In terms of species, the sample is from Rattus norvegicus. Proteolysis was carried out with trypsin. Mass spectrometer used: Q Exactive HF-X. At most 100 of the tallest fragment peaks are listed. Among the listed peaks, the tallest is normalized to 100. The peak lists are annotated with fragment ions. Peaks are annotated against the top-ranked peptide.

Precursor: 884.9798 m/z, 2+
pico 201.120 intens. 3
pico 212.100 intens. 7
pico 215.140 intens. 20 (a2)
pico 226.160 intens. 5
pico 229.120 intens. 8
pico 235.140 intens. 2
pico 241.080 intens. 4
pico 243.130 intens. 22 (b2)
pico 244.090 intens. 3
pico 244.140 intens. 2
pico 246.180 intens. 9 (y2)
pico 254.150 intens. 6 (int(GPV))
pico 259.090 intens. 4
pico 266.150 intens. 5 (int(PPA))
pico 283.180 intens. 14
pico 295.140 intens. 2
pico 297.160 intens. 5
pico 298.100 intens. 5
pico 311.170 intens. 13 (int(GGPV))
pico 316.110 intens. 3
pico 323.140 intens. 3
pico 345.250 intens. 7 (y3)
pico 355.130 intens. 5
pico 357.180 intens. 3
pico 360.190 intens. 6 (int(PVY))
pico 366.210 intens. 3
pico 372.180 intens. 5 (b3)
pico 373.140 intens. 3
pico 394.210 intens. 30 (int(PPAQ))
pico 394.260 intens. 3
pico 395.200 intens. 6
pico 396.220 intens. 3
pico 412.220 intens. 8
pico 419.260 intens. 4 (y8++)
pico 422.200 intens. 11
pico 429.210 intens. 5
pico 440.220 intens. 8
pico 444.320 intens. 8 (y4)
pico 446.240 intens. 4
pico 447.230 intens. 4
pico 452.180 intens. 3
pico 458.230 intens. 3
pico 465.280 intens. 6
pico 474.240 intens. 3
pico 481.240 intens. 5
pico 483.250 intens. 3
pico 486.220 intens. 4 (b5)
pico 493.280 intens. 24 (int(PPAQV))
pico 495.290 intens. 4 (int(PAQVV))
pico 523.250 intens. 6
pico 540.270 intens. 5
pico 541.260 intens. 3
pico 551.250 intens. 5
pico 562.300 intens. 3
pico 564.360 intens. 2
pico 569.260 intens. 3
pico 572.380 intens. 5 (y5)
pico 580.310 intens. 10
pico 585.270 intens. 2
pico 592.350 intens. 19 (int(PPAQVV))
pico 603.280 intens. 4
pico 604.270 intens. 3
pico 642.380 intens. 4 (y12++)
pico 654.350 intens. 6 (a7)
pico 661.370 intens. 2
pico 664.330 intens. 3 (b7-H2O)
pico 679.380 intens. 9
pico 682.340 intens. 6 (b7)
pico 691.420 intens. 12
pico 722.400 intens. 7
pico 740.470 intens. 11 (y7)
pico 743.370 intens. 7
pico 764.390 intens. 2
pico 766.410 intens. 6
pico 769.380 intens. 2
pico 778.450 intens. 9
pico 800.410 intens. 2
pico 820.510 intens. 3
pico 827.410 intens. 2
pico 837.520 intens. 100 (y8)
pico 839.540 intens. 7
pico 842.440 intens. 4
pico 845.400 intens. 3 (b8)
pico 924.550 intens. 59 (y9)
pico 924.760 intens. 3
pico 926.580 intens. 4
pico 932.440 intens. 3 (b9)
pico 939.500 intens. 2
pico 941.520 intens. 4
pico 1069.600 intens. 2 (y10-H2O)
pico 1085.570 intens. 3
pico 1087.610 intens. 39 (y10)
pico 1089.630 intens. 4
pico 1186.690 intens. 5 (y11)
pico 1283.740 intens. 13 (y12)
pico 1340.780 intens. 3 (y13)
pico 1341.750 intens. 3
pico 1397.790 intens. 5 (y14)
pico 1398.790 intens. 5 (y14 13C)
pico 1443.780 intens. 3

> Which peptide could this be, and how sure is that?
LEEGGPVYSPPAQVVVK
Conf.: secure, 99%

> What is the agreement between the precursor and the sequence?
Against the calculated m/z of 884.9776, the error is +2.5 ppm.

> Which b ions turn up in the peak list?
b2, b3, b5, b7, b8 and b9.

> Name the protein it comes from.
Mitochondrial proton/calcium exchanger protein (Letm1, Q5XIN6), residues 133 to 149.

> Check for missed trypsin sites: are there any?
Zero.